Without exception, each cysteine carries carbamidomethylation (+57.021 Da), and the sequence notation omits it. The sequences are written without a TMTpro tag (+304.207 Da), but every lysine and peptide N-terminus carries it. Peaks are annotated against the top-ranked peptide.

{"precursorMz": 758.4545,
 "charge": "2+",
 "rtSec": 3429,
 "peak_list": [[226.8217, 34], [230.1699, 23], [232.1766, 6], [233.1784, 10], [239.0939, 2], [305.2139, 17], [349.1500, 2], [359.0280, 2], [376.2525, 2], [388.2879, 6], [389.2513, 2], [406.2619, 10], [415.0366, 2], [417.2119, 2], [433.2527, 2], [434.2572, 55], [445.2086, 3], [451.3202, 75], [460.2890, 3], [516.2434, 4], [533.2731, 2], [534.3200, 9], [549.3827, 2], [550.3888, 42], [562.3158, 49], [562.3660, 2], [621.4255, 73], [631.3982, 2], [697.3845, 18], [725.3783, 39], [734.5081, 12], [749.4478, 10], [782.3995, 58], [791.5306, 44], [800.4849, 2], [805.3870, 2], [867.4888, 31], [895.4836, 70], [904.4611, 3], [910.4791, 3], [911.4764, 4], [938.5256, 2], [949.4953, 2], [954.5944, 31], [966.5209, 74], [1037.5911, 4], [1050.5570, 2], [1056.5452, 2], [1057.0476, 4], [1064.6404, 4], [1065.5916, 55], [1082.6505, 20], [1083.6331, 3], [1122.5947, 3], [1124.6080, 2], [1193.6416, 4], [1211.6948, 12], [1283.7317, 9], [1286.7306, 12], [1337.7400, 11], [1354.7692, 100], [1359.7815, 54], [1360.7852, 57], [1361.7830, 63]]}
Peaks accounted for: 451.3202: y1 +K; 550.3888: y2 +V; 621.4255: y3 +A; 734.5081: y4 +I; 791.5306: y5 +G; 954.5944: y6 +Y; 1082.6505: y7 +Q; 434.2572: b1 +E; 562.3158: b2 +Q; 725.3783: b3 +Y; 782.3995: b4 +G; 895.4836: b5 +I; 966.5209: b6 +A; 1065.5916: b7 +V; 949.4953: b6-NH3; 406.2619: a1; 534.3200: a2; 697.3845: a3; 867.4888: a5; 938.5256: a6; 1037.5911: a7; 749.4478: prec-H2O++; 349.1500: int QYG; 305.2139: intact tag
Sequence: EQYGIAVK
Posterior probability: 0.99
Chemical formula: C57[13C]14H116N12[15N]4O19 | Theoretical neutral mass: 1514.8954 Da | Intensity explained: 63% | Bond coverage: 7 of 7 | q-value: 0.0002 | From protein: Glutamine transport system substrate-binding protein (glnH, Q6MPM3) | Position in protein: 219-226 | Organism: Bdellovibrio bacteriovorus | Measured neutral mass: 1514.894 Da

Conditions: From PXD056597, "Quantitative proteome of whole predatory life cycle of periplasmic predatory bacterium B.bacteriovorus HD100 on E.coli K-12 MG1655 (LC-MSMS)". Source organism: Bdellovibrio bacteriovorus HD100. The enzyme used for digestion was trypsin. Instrument: Orbitrap Fusion Lumos.